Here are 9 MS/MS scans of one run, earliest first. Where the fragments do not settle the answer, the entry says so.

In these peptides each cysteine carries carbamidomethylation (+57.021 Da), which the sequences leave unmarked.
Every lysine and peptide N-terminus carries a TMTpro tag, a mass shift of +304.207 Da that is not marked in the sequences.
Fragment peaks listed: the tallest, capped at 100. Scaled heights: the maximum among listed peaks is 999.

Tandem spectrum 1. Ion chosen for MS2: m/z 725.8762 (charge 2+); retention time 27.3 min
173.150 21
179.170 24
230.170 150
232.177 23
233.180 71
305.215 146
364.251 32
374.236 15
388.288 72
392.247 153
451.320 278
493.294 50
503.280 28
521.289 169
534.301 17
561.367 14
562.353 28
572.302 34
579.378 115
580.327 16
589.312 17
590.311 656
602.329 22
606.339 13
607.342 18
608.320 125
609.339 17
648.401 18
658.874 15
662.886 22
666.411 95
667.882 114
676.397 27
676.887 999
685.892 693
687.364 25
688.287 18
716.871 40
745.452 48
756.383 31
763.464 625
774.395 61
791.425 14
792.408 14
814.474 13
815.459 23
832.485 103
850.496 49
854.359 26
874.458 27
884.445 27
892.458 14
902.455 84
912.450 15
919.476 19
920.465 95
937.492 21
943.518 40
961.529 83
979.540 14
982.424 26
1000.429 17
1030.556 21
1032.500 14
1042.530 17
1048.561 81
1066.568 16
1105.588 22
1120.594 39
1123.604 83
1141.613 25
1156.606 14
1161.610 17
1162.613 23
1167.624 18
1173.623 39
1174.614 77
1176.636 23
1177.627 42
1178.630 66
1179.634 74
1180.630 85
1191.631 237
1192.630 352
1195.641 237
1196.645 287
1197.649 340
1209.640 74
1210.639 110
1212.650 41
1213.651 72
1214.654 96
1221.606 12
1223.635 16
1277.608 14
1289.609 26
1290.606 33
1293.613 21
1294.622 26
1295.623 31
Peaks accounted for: y1 +K at 451.320 | y2 +Q at 579.378 | y3 +S at 666.411 | y4 +P at 763.464 | b1 +S at 392.247 | b2 +E at 521.289 | b3 +S(ph) at 688.287 | b6 +PSQ at 1000.429 | y2-H2O at 561.367 | y2-NH3 at 562.353 | y3-H2O at 648.401 | y4-H2O at 745.452 | y5-H3PO4 at 832.485 | y5-H2O at 912.450 | y6-H3PO4 at 961.529 | b2-H2O at 503.280 | b3-H3PO4 at 590.311 | b4-H3PO4 at 687.364 | b5-H3PO4 at 774.395 | b5-H2O at 854.359 | b6-H3PO4 at 902.455 | b6-H2O at 982.424 | a1 at 364.251 | a2 at 493.294 | p-H3PO4++ at 676.887 | p-H2O++ at 716.871 | intact tag at 305.215
Proposed sequence: SES(ph)PSQK
How sure: near certain
Mods: phosphorylation on S3; Precursor mass error: +1.2 ppm; Order not shown by the fragments: none

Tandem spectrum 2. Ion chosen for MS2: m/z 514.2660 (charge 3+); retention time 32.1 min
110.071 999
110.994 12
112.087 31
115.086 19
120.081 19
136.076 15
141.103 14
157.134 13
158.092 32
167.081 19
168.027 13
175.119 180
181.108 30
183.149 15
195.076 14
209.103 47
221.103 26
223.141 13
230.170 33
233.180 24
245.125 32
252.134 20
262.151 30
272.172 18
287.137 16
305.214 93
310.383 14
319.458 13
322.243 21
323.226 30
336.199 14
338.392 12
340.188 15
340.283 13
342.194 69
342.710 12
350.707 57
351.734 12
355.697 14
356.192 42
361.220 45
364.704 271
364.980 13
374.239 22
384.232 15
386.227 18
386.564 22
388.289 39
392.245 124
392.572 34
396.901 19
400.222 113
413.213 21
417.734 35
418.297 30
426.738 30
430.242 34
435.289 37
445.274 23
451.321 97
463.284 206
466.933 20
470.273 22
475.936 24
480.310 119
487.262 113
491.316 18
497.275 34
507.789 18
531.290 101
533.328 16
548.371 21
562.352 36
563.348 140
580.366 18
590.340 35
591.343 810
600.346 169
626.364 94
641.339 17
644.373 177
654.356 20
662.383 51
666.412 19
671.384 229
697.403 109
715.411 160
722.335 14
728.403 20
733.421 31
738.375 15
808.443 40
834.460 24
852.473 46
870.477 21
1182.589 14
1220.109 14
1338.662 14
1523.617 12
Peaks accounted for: y1 +R at 175.119 | y2 +S at 262.151 | y3 +V at 361.220 | b1 +S at 392.245 | b2 +A at 463.284 | b3 +Q at 591.343 | b4 +H at 728.403 | b4++ at 364.704 | b5++ +A at 400.222 | y1-NH3 at 158.092 | y2-NH3 at 245.125 | y4-H3PO4 at 430.242 | y5-H3PO4 at 531.290 | y6-H3PO4 at 644.373 | y7-H3PO4 at 715.411 | y8-H3PO4 at 852.473 | y8-H3PO4++ at 426.738 | b2-H2O at 445.274 | b4-H2O++ at 355.697 | b4-NH3++ at 356.192 | a2 at 435.289 | a3 at 563.348 | int HA-CO at 181.108 | int HA at 209.103 | Imm-H at 110.071 | Imm-R-NH3 at 112.087 | intact tag at 305.214
Proposed sequence: SAQHALTS(ph)VSR
How sure: very likely
Other possibilities: SAQHALT(ph)SVSR (long shot)
Localization is not certain.
Mods: phosphorylation on S8; Precursor mass error: +2.0 ppm; Order not shown by the fragments: L6-S8

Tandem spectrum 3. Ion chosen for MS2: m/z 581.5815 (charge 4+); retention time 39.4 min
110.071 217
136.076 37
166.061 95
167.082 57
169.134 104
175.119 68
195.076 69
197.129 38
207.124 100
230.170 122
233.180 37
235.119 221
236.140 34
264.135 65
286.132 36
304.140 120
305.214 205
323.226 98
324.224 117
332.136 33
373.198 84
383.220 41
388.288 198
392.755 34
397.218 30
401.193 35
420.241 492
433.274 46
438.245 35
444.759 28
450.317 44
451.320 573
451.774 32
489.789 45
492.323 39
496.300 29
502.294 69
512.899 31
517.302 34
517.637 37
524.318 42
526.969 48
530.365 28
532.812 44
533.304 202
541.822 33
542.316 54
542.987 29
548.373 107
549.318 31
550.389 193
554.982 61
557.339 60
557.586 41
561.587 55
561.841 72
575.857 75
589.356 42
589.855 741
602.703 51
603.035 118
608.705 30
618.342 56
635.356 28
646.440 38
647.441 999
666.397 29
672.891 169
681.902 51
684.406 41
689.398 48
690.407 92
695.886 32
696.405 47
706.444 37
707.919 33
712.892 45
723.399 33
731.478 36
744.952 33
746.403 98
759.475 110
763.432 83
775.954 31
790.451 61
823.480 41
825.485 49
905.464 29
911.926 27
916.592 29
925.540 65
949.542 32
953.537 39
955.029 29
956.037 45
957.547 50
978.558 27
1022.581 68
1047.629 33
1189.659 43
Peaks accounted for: y1 +K at 451.320 | y2 +V at 550.389 | y3 +P at 647.441 | y3++ at 324.224 | y4++ +H at 392.755 | y11+++ at 635.356 | b1 +D at 420.241 | b3 +PT at 618.342 | b4 +Q at 746.403 | b5++ +K at 589.855 | y7-H3PO4 at 1047.629 | y7-H3PO4++ at 524.318 | b7-H3PO4++ at 672.891 | int PV-CO at 169.134 | int PV at 197.129 | int PH-CO at 207.124 | int PH at 235.119 | int KP at 530.365 | Imm-H at 110.071 | intact tag at 305.214
Proposed sequence: DPTQKPS(ph)PHPVK
How sure: near certain
Mods: phosphorylation on S7; Precursor mass error: +2.2 ppm; Order not shown by the fragments: P2-T3, P6-P8

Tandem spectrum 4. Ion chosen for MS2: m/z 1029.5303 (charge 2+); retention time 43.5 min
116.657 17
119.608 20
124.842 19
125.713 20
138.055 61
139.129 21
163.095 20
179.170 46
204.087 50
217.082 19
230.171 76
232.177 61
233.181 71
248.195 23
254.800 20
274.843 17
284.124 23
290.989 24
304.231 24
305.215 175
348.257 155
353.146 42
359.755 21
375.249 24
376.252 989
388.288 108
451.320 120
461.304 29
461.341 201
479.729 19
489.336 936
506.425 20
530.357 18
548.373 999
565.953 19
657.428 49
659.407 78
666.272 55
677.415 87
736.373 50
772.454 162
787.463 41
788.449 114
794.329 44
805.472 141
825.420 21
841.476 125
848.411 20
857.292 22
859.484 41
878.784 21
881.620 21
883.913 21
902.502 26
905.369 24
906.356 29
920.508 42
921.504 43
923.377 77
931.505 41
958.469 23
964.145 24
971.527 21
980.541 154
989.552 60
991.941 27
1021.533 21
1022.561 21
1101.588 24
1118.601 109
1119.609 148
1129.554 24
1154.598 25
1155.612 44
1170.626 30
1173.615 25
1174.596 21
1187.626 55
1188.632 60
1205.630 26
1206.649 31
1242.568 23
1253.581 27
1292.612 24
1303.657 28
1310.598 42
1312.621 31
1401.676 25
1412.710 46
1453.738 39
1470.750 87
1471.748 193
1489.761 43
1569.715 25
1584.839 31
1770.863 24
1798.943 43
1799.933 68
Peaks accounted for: y1 +K at 451.320 | y2 +P at 548.373 | y3 +E at 677.415 | y4 +Q at 805.472 | y5 +D at 920.508 | y7 +PT at 1118.601 | b1 +A at 376.252 | b2 +I at 489.336 | b4 +PA at 657.428 | b5 +D at 772.454 | y3-H2O at 659.407 | y4-H2O at 787.463 | y4-NH3 at 788.449 | y8-H3PO4 at 1187.626 | y11-H3PO4 at 1470.750 | b6-H3PO4 at 841.476 | b9-H3PO4 at 1154.598 | a1 at 348.257 | a2 at 461.341 | int TD at 217.082 | int PAD at 284.124 | intact tag at 305.215 | y5 13C at 921.504 | y7 13C at 1119.609 | y8-H3PO4 13C at 1188.632 | y11-H3PO4 13C at 1471.748
Proposed sequence: AIPADS(ph)PTDQEPK selected as M+1
How sure: near certain
Mods: phosphorylation on S6; Order not shown by the fragments: P3-A4, P7-T8

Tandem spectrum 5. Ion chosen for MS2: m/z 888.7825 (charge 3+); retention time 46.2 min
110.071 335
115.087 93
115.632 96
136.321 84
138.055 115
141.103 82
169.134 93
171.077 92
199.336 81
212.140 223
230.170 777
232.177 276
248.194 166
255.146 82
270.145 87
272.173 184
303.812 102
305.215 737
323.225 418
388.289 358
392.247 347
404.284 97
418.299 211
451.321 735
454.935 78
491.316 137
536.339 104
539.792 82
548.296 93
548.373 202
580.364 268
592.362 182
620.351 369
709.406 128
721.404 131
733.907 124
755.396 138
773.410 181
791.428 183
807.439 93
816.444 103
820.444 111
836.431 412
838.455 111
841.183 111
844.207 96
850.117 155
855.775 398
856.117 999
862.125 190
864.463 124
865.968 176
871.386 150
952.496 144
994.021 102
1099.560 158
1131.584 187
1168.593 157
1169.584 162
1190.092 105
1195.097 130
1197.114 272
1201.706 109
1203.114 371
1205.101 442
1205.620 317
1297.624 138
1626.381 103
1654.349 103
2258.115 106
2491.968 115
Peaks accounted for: y1 +K at 451.321 | y2 +E at 580.364 | y3 +E at 709.406 | y4 +E at 838.455 | y5 +N at 952.496 | y6 +F at 1099.560 | b1 +S at 392.247 | b2 +V at 491.316 | b3 +T at 592.362 | b4 +E at 721.404 | b5 +D at 836.431 | y4-H2O at 820.444 | y7-H3PO4 at 1168.593 | y8-H3PO4 at 1297.624 | b8-H3PO4++ at 733.907 | b9-H3PO4++ at 807.439 | b10-H3PO4++ at 864.463 | intact tag at 305.215
Proposed sequence: SVTEDKES(ph)FNEEEK selected as M+1
How sure: near certain
Mods: phosphorylation on S8; Order not shown by the fragments: K6-S8

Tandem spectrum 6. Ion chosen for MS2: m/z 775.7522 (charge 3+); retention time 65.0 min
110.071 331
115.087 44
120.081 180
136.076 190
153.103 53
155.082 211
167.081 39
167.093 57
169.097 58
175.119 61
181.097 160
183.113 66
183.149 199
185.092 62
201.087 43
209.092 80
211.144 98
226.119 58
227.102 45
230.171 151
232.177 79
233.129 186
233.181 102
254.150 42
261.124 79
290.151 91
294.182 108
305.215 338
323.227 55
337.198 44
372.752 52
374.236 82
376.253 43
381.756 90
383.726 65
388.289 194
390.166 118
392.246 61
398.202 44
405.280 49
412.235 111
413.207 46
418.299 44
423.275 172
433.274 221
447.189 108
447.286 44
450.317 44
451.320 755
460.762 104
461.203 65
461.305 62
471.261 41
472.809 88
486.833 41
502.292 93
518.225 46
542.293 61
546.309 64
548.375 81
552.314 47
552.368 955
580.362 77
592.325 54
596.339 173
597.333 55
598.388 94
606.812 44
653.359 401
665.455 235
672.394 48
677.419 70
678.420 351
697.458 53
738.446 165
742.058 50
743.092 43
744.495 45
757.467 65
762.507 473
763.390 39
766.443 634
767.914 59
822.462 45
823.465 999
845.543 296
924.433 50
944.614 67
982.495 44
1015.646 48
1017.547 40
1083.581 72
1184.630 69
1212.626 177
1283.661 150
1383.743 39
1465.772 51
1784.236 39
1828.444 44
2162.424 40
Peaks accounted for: y1 +K at 451.320 | y2 +T at 552.368 | y3 +L at 665.455 | y4 +P at 762.507 | y4++ at 381.756 | b1 +Q at 433.274 | b2 +Y at 596.339 | b3 +G at 653.359 | b4 +L at 766.443 | b5 +G at 823.465 | b7 +PY at 1083.581 | b8 +E at 1212.626 | b9 +A at 1283.661 | y4-H2O at 744.495 | y4-H2O++ at 372.752 | y5-H3PO4 at 845.543 | y5-H3PO4++ at 423.275 | y6-H3PO4 at 944.614 | y6-H3PO4++ at 472.809 | y7-H3PO4 at 1015.646 | b11-H3PO4 at 1465.772 | a1 at 405.280 | a4 at 738.446 | a8 at 1184.630 | p-H3PO4+++ at 743.092 | int GP at 155.082 | int PL-CO at 183.149 | int EA at 201.087 | int PL at 211.144 | int PY-CO at 233.129 | int PY at 261.124 | int PYE at 390.166 | int GPYE at 447.189 | int PYEA at 461.203 | Imm-Y at 136.076 | intact tag at 305.215
Proposed sequence: QYGLGPYEAVT(ph)PLTK
How sure: near certain
Mods: phosphorylation on T11; Precursor mass error: +1.4 ppm; Order not shown by the fragments: P6-Y7, V10-T11

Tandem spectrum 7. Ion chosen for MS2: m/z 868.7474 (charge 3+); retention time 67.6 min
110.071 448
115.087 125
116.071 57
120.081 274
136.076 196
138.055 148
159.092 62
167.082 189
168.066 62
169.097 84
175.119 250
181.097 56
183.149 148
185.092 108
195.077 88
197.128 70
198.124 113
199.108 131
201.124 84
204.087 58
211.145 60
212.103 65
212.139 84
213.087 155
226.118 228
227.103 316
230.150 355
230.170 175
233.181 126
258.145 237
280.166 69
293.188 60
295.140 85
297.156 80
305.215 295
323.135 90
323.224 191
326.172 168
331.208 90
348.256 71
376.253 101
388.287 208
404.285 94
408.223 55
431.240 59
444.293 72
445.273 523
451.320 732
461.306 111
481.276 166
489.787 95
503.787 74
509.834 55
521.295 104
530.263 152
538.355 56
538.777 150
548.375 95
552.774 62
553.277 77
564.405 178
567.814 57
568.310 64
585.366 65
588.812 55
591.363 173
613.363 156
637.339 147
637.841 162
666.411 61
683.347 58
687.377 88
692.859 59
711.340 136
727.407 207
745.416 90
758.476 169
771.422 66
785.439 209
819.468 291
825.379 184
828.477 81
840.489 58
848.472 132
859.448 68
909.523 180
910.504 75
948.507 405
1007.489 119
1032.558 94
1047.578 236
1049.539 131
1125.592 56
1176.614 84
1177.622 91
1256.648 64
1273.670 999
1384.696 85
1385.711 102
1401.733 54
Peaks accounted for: y1 +R at 175.119 | y3 +GV at 331.208 | y4 +L at 444.293 | y5 +F at 591.363 | y7 +GH at 785.439 | y8 +Y at 948.507 | y9 +V at 1047.578 | y10 +E at 1176.614 | y10++ at 588.812 | y11 +P at 1273.670 | y11++ at 637.339 | y12 +Q at 1401.733 | b1 +A at 376.253 | b4 +S(ph)PA at 711.340 | b5 +N at 825.379 | y11-NH3 at 1256.648 | y12-NH3 at 1384.696 | y12-NH3++ at 692.859 | b2-H3PO4 at 445.273 | b4-H3PO4 at 613.363 | b5-H3PO4 at 727.407 | b6-H3PO4 at 840.489 | b7-H3PO4 at 1007.489 | a1 at 348.256 | a4 at 683.347 | int PEV at 326.172 | Imm-H at 110.071 | Imm-F at 120.081 | Imm-Y at 136.076 | intact tag at 305.215 | y11++ 13C at 637.841 | y10 13C at 1177.622 | y12-NH3 13C at 1385.711
Proposed sequence: AS(ph)PANLS(ph)PQPEVYGHFLGVR selected as M+1
How sure: likely
Other possibilities: AS(ph)PANLS(ph)PQ(deam)PEVYGHFLGVR (long shot)
Deamidation and a 13C precursor both add about 1 Da.

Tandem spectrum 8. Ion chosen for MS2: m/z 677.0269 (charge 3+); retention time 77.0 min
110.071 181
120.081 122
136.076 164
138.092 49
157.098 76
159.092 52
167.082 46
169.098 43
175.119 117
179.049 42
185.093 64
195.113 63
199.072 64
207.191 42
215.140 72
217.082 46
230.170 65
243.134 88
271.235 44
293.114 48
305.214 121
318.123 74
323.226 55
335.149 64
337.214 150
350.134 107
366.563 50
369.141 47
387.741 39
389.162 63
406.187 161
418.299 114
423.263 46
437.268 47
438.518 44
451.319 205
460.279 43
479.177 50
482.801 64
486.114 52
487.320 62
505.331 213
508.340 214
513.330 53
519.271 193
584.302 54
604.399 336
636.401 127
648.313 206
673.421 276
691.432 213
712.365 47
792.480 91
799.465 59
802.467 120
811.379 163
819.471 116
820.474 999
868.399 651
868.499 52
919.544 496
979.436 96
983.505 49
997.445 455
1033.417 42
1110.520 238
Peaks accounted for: y1 +R at 175.119 | y2 +C at 335.149 | y3 +A at 406.187 | y4 +I at 519.271 | y5 +E at 648.313 | y6 +Y at 811.379 | y7 +G at 868.399 | y8 +E at 997.445 | y9 +I at 1110.520 | b1 +L at 418.299 | b2 +S at 505.331 | b3 +V at 604.399 | b4 +S at 691.432 | b5 +E at 820.474 | b6 +V at 919.544 | y2-NH3 at 318.123 | y3-NH3 at 389.162 | y8-H2O at 979.436 | b2-H2O at 487.320 | b4-H2O at 673.421 | b5-H2O at 802.467 | a5 at 792.480 | int SE-H2O at 199.072 | int IE-CO at 215.140 | int SE at 217.082 | int IE at 243.134 | int YE at 293.114 | int EGY at 350.134 | int EGYE at 479.177 | Imm-Y at 136.076 | intact tag at 305.214
Proposed sequence: LSVSEVIEGYEIACR
How sure: near certain
Mods: only the fixed ones; Precursor mass error: +3.3 ppm; Order not shown by the fragments: none

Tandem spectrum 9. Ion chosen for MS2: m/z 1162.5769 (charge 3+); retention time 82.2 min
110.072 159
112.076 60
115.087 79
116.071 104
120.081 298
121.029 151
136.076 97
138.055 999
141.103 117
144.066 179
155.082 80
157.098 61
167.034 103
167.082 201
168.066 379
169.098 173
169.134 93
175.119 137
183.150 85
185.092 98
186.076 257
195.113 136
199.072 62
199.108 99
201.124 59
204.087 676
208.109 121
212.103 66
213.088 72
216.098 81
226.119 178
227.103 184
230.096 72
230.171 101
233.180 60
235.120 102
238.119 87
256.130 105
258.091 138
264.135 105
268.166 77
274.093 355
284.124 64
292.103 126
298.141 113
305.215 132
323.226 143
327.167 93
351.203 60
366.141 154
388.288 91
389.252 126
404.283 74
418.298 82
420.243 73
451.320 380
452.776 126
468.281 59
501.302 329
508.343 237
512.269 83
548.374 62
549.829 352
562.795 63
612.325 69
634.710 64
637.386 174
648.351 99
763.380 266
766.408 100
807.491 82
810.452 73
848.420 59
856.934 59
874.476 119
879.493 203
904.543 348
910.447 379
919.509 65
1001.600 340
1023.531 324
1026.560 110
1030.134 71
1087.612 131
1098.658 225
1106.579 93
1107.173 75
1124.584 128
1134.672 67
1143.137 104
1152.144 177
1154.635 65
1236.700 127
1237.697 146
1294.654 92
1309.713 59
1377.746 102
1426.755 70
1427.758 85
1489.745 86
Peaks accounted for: y1 +K at 451.320 | y2 +G at 508.343 | y3 +E at 637.386 | y5 +GL at 807.491 | y6 +P at 904.543 | y6++ at 452.776 | y7 +P at 1001.600 | y7++ at 501.302 | y8 +P at 1098.658 | y8++ at 549.829 | y13++ at 848.420 | b1 +D at 420.243 | b3 +VE at 648.351 | b4 +D at 763.380 | b5 +F at 910.447 | b6 +I at 1023.531 | b7 +T at 1124.584 | b7-H2O at 1106.579 | b9-H2O at 1294.654 | int PGL at 268.166 | Imm-F at 120.081 | intact tag at 305.215
Proposed sequence: DVEDFITTSFDSQETLSS(ph)PPPGLEGK selected as M+1
How sure: long shot
Other possibilities: DVEDFITTS(ph)FDSQETLSSPPPGLEGK selected as M+1 (long shot); DVEDFITTSFDSQETLS(ph)SPPPGLEGK selected as M+1 (long shot); DVEDFITT(ph)SFDSQETLSSPPPGLEGK selected as M+1 (long shot)
Localization is not certain.

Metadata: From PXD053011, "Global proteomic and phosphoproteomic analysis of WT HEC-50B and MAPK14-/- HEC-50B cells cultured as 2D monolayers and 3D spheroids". Sample origin: Homo sapiens. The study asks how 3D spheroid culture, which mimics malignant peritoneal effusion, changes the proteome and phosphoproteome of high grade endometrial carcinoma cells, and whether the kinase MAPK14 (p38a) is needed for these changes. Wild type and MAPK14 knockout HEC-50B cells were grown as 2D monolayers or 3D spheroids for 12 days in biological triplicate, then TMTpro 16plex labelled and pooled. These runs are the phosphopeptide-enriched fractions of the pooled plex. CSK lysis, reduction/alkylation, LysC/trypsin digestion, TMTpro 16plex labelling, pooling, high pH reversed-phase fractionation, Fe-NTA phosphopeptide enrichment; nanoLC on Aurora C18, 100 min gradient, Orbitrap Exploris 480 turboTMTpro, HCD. Experimental condition: strain: HEC-50B; material: cells; time: 12 days culture; extract: phosphopeptides (Fe-NTA enrichment); mixed conditions: wild type and MAPK14 knockout, 2D monolayer and 3D spheroid; fraction: 3. Proteins were cut into peptides with trypsin. The spectra come from Orbitrap Exploris 480, and fragmentation was by HCD.